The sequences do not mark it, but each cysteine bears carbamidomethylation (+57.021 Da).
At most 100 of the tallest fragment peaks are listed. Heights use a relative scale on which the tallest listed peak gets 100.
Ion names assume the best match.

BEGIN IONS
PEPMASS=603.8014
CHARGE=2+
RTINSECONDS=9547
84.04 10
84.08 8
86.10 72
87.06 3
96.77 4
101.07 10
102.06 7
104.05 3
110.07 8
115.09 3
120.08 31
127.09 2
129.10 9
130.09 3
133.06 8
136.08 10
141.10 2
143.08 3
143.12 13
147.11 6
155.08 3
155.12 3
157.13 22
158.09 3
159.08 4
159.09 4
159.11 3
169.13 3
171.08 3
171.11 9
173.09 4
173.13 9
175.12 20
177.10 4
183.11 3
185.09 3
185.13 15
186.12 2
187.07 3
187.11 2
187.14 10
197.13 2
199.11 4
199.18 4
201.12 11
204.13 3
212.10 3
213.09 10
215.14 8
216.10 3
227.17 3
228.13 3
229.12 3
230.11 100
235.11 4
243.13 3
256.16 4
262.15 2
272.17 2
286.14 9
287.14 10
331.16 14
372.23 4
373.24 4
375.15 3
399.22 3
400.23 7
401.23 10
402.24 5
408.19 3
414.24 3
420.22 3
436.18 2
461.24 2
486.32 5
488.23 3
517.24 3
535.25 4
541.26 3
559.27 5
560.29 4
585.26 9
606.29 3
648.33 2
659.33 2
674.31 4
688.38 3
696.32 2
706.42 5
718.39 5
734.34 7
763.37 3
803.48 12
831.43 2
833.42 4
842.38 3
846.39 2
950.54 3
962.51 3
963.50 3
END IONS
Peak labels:
230.11	y2
86.10	immonium L/I
120.08	immonium F
157.13	a2
185.13	b2
331.16	y3
143.12	internal LG-28
201.12	internal DL-28
213.09	y2-17
286.14	internal DLG
171.11	internal LG
133.06	y1
559.27	b6
256.16	b3
173.09	internal AT
535.25	y5
199.11	internal TP
541.26	b6-18
517.24	y5-18
155.08	internal AT-18
229.12	internal DL
87.06	immonium N
212.10	y2-18
648.33	y6
Leading candidate: AIATSDLGFTPN, high
Chemical formula: C53H83N13O19 | Theoretical neutral mass: 1205.5928 Da | Share of listed intensity explained: 51% | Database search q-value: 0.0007 | Observed mass: 1205.588 Da | Cleavage: one end was not made by the enzyme | Stretches of unproven order: A1-I2, T4-D6, G8-F9

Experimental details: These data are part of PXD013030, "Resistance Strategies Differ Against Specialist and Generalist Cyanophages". Sample details: organism: Synechococcus; treatment: cyanophage infection. Proteins were digested with trypsin. Tandem mass spectra were obtained on Q Exactive by means of HCD fragmentation.